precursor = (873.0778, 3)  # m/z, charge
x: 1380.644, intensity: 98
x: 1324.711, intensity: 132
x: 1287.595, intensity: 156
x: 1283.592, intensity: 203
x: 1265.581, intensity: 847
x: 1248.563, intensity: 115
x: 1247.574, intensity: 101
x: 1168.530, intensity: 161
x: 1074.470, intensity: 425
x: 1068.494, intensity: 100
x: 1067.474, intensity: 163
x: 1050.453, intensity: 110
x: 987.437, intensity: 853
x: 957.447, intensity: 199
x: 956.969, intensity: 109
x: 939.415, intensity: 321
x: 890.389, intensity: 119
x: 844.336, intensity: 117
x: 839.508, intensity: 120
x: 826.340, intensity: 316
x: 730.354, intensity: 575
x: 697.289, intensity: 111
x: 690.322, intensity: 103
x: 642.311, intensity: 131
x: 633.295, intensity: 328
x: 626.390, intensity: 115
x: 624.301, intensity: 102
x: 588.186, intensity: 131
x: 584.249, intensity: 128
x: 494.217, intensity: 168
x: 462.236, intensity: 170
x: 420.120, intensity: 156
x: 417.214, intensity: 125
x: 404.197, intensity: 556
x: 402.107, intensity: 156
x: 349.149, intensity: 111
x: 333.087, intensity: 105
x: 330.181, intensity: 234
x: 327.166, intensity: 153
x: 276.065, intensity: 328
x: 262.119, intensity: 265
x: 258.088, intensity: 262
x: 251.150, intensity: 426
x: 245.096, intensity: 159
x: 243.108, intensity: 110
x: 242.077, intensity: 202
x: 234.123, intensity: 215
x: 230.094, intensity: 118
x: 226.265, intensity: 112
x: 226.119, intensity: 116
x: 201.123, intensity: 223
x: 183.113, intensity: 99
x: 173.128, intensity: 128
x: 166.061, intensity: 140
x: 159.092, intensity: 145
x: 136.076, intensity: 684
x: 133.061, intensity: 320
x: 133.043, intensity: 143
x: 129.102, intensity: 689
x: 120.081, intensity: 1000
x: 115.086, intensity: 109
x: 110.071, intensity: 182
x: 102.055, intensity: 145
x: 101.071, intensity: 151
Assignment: DC[Carbamidomethyl]GSWVGVIKEVNVSPC[Carbamidomethyl]PTQPC[Carbamidomethyl]K
P(correct): 99%
Elemental formula: C111H177N31O36S3
Monoisotopic mass: 2616.2135 Da
Intensity explained: 38%
Bond coverage: 11 of 22
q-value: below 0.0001
Measured neutral mass: 2616.212 Da
What each peak is: Imm-Q 101.071 | Imm-E 102.055 | y1-18 129.102 | Imm-C(cam) 133.043 | Imm-W 159.092 | b2 276.065 | int PTQ 327.166 | b3 333.087 | b4-18 402.107 | y3 404.197 | b4 420.120 | y8^2+ 494.217 | int PC[Carbamidomethyl]PTQ 584.249 | b5-18 588.186 | y5 633.295 | y6 730.354 | y7 890.389 | y17^2+ 956.969 | y8 987.437 | y9 1074.470 | y11 1287.595

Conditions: Protein cleavage by trypsin. Measured on Orbitrap Exploris 480.